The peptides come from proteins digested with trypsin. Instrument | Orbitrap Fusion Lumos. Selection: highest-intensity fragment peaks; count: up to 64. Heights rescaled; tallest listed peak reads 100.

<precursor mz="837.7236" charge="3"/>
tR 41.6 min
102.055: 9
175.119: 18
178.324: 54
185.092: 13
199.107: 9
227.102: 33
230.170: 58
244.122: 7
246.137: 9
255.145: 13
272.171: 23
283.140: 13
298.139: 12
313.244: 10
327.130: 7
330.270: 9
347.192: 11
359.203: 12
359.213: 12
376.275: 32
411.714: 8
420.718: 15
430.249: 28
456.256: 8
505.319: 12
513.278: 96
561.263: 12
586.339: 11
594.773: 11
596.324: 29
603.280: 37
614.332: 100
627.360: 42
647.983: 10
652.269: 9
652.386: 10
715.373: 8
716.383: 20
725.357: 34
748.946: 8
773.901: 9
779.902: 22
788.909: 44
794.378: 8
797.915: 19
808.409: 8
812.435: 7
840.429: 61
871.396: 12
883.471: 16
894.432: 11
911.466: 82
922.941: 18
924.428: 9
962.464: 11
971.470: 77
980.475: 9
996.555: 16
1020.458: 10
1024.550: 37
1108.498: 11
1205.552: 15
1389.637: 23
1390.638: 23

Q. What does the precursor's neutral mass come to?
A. The expression (m/z − 1.00728) × 3 evaluates to 2510.149 Da.

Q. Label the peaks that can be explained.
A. 175.119 (y(1)); 272.171 (y(2)); 359.203 (y(3)); 456.256 (y(4)); 513.278 (y(5)); 725.357 (y(7)); 652.269 (y(12)(2+)); 359.213 (b(1)); 430.249 (b(2)); 614.332 (b(4)); 840.429 (b(6)); 911.466 (b(7)); 1024.550 (b(8)); 255.145 (y(2)-17); 794.378 (y(8)-98); 1108.498 (y(11)-98); 1205.552 (y(12)-98); 603.280 (y(12)-98(2+)); 1389.637 (y(14)-98); 596.324 (b(4)-18); 586.339 (a(4)); 812.435 (a(6)); 883.471 (a(7)); 996.555 (a(8)); 185.092 (int. PS); 199.107 (int. PE-28); 227.102 (int. PE); 283.140 (int. PGQ); 298.139 (int. PEA); 102.055 (imm(E)); 230.170 (tag ion); 1390.638 (y(14)-98 13C)

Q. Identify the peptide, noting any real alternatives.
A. (tmt)-EAPSPEALPSPGQES(ph)PDGPSPR
Estimated confidence: 99%

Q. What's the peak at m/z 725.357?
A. The signal at m/z 725.357 corresponds to y(7), namely the last 7 residues (PDGPSPR), charge 1+.

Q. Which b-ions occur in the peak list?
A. b1, b2, b4, b6, b7 and b8.